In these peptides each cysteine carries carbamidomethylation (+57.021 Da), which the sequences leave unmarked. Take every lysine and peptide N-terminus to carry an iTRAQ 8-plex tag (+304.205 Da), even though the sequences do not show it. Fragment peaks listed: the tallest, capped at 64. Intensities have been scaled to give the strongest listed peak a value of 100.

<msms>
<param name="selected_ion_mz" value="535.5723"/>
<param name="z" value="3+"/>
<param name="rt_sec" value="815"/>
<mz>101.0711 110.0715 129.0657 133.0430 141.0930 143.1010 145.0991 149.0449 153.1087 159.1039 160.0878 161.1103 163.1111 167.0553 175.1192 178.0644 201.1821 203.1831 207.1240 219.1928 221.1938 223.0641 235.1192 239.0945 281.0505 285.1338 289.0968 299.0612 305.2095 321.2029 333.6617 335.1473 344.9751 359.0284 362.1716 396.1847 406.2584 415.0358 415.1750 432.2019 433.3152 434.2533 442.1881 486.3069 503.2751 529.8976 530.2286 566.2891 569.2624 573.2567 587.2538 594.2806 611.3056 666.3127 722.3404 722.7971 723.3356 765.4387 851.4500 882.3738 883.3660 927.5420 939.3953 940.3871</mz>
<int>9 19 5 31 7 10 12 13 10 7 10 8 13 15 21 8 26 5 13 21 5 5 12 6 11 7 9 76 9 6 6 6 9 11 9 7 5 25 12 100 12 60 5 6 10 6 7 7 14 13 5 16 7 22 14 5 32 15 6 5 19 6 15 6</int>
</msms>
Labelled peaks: y1 175.12, y2 335.15, y3 432.20, y4 569.26, y4++ 285.13, y5 666.31, y5++ 333.66, y6 723.34, y6++ 362.17, y7 883.37, y7++ 442.19, b1 434.25, b2 594.28, b3 722.34, b4 882.37, b5 939.40, b7++ 587.25, y3-NH3 415.18, a1 406.26, a2 566.29, prec-NH3+++ 529.90, int. PH-CO 207.12, int. PH 235.12, int. CQ 289.10, imm Q 101.07, imm H 110.07, imm C(cam) 133.04, whole tag 305.21, prec-NH3+++ isotope 530.23
Candidate: ECQCGPHPCR
Assignment confidence: very high
Mods: only the fixed ones
Monoisotopic mass: 1603.6961 Da
Matched intensity: 54%
Cleavages seen: 9 of 9
Source protein: Putative multiple epidermal growth factor-like domains protein 6 isoform X6 (C7M84_003530, A0A3R7NFP6)
Protein positions: 932-941
Observed mass: 1603.695 Da

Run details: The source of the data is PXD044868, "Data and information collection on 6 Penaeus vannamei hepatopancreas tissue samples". Material from Penaeus vannamei was analysed. The proteins underwent trypsin digestion. The measurements were made on Q Exactive HF.